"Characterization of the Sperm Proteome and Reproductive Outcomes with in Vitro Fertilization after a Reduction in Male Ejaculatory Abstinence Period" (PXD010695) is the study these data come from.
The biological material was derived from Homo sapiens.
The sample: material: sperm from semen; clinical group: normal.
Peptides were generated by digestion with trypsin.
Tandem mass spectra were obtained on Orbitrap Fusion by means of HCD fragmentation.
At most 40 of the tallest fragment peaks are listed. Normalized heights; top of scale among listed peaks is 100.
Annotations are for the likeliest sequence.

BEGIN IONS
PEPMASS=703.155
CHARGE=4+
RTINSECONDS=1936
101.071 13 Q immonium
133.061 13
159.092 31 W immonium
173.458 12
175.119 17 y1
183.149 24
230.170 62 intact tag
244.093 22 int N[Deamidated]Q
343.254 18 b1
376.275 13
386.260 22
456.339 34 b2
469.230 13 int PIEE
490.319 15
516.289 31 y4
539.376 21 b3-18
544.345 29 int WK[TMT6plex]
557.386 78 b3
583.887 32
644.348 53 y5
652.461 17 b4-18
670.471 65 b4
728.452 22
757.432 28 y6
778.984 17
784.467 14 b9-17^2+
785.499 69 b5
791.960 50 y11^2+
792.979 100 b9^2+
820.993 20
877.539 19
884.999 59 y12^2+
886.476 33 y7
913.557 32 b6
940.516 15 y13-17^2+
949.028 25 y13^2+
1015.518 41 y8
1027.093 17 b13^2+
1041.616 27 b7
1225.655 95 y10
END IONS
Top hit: [TMT6plex]-LITIN[Deamidated]QQWK[TMT6plex]PIEELQNVQR
Estimated probability: 0.98
Alternative assignments: nothing close
Formula: C121[13C]8H211N31[15N]2O36
Monoisotopic mass: 2808.5904 Da
Matched intensity: 84%
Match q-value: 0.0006
Source protein: Normal mucosa of esophagus-specific gene 1 protein (NMES1, Q9C002)
Organism: Homo sapiens
Observed mass: 2808.591 Da
Order not shown by the fragments: P10-I11, N16-Q18